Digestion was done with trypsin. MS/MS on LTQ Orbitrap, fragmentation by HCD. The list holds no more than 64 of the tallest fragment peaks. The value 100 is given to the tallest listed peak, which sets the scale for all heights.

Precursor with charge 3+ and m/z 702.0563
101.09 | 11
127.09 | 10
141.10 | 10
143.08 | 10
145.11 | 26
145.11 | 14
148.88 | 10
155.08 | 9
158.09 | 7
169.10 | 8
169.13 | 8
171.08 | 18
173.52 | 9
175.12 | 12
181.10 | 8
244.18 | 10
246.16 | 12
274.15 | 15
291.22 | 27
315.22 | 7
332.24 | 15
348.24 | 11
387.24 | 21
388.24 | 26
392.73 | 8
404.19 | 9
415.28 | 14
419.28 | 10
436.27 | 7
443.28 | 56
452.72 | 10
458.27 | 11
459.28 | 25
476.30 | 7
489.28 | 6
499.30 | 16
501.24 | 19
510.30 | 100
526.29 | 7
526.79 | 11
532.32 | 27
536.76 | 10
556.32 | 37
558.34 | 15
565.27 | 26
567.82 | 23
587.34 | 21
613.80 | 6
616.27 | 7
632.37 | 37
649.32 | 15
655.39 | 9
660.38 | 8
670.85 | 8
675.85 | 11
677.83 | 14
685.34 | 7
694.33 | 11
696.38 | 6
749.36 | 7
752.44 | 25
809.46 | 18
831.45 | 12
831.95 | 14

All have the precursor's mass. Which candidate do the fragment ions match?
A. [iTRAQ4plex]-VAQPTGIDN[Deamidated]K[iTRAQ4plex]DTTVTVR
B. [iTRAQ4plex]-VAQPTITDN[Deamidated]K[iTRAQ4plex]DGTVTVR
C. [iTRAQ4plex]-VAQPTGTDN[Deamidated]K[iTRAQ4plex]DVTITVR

B
Count the b and y ions that match: 6 for A, 9 for B and 5 for C.

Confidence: 98%
Fragment assignments: 510.30 y8++ | 443.28 b3 | 632.37 y6 | 567.82 y9++ | 415.28 a3 | 831.95 y14++ isotope | 175.12 y1 | 831.45 y14++ | 675.85 y11++ | 244.18 b1 | 315.22 b2 | 158.09 y1-NH3 | 696.38 p-NH3+++